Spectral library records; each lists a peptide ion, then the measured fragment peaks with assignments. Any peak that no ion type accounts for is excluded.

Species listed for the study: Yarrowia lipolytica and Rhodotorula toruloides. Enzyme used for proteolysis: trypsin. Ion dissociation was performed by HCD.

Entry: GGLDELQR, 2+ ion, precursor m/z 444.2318
{115.050, 0.02}[b2] {143.117, 0.08}[internal GL-CO] {171.112, 0.02}[internal GL]
{175.118, 0.11}[y1] {200.140, 0.01}[a3] {201.122, 0.02}[internal LD-CO]
{228.133, 0.08}[b3] {229.117, 0.08}[internal LD] {245.076, 0.03}[internal DE]
{286.147, 0.04}[y2-NH3] {303.177, 0.12}[y2] {325.150, 0.02}[b4-H2O]
{343.161, 0.05}[b4] {358.160, 0.02}[internal LDE] {387.210, 0.06}[y6 2+]
{399.235, 0.02}[y3-NH3] {416.261, 0.21}[y3] {435.227, 0.03}[precursor-H2O 2+]
{454.193, 0.01}[b5-H2O] {472.202, 0.01}[b5] {527.293, 0.04}[y4-H2O]
{528.279, 0.02}[y4-NH3] {545.303, 0.37}[y4] {642.322, 0.05}[y5-H2O]
{643.303, 0.04}[y5-NH3] {660.330, 1.00}[y5] {773.413, 0.07}[y6]
Confidence in the match: high

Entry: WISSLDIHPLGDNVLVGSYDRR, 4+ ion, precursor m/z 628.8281
{110.070, 0.03}[immonium H] {159.090, 0.08}[immonium W] {166.113, 0.07}[y2 2+]
{175.118, 0.02}[y1] {251.149, 0.03}[internal IH] {272.174, 0.32}[a2]
{300.169, 0.05}[b2] {331.219, 0.02}[y2] {403.181, 0.04}[internal SSLD]
{516.265, 0.02}[b9-H2O 2+] {520.942, 0.03}[y14 3+] {566.628, 0.08}[y15 3+]
{589.815, 0.04}[y10 2+] {604.322, 0.06}[y16 3+] {624.571, 0.20}[precursor-NH3 4+]
{624.821, 0.09}[precursor-NH3 4+ isotope] {642.665, 0.05}[y17 3+] {675.840, 0.03}[y12 2+]
{680.360, 0.05}[y18 3+] {709.370, 0.11}[y19 3+] {732.379, 0.08}[y13 2+]
{738.380, 1.00}[y20 3+] {771.900, 0.02}[y14-H2O 2+] {776.075, 0.19}[y21 3+]
{780.908, 0.64}[y14 2+] {840.436, 0.01}[y15-H2O 2+] {849.438, 0.18}[y15 2+]
{905.979, 0.03}[y16 2+] {963.490, 0.05}[y17 2+] {1020.031, 0.01}[y18 2+]
Confidence in the match: high

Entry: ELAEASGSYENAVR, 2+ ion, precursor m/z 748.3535
{175.119, 0.20}[y1] {201.087, 0.26}[internal AE] {215.139, 0.25}[a2]
{243.134, 0.26}[b2] {838.412, 0.14}[y7] {895.431, 0.41}[y8]
{982.465, 1.00}[y9] {1053.502, 0.62}[y10] {1182.552, 0.24}[y11]
{1253.603, 0.22}[y12]
Confidence in the match: high

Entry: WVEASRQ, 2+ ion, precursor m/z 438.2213
{147.076, 0.03}[y1] {159.091, 0.28}[immonium W] {258.160, 0.51}[a2]
{286.154, 0.10}[b2] {303.177, 0.01}[y2] {373.184, 0.02}[y3-NH3]
{390.210, 0.06}[y3] {415.198, 0.01}[b3] {429.709, 0.11}[precursor-NH3 2+]
{444.220, 0.05}[y4-NH3] {461.247, 0.25}[y4] {572.278, 0.14}[y5-H2O]
{573.264, 0.03}[b5] {590.289, 1.00}[y5] {672.333, 0.01}[y6-NH3]
{689.357, 0.41}[y6]
Confidence in the match: high

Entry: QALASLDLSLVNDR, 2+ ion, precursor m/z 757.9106
{159.075, 0.02}[internal AS] {172.107, 0.10}[a2] {175.118, 0.06}[y1]
{182.091, 0.06}[b2-H2O] {183.075, 0.03}[b2-NH3] {185.128, 0.03}[internal AL]
{200.102, 0.18}[b2] {201.122, 0.03}[internal SL] {290.143, 0.02}[y2]
{295.176, 0.06}[b3-H2O] {296.159, 0.15}[b3-NH3] {313.186, 0.23}[b3]
{366.212, 0.05}[b4-H2O] {367.197, 0.12}[b4-NH3] {384.223, 0.07}[b4]
{404.188, 0.10}[y3] {429.232, 0.02}[internal SLDL] {453.246, 0.03}[b5-H2O]
{454.229, 0.06}[b5-NH3] {471.253, 0.03}[b5] {503.257, 0.11}[y4]
{566.334, 0.03}[b6-H2O] {584.339, 0.03}[b6] {616.342, 0.11}[y5]
{681.349, 0.04}[b7-H2O] {682.340, 0.03}[b7-NH3] {703.372, 0.27}[y6]
{748.906, 1.00}[precursor-H2O 2+] {816.457, 0.24}[y7] {931.483, 0.56}[y8]
{1044.566, 0.29}[y9] {1113.594, 0.02}[y10-H2O] {1131.598, 0.64}[y10]
{1202.635, 0.50}[y11] {1315.720, 0.32}[y12]
Confidence in the match: high